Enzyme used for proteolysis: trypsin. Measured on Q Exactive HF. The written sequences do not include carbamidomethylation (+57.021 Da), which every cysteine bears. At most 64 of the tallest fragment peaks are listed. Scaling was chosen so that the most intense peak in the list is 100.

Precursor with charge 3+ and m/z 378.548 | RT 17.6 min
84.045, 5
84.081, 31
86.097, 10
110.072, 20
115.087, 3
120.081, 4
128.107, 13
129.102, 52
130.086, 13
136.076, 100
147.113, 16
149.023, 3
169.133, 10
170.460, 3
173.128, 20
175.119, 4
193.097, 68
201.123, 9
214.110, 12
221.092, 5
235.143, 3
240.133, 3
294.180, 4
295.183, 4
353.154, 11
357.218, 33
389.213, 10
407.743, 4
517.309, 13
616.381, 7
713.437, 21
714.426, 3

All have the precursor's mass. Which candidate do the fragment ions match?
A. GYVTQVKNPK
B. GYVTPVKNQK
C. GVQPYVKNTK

Chosen: B (GYVTPVKNQK).

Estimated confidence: 0.99
Assignments: y_1 (147.11) | y_3 (389.21) | y_4 (517.31) | y_5 (616.38) | y_6 (713.44) | y_6^2 (357.22) | y_7^2 (407.74) | b_2 (221.09) | y_1-18 (129.10) | y_1-17 (130.09) | a_2 (193.10) | internal VT-28 (173.13) | internal VT (201.12) | immonium Q-17 (84.05) | immonium K-17 (84.08) | immonium Y (136.08)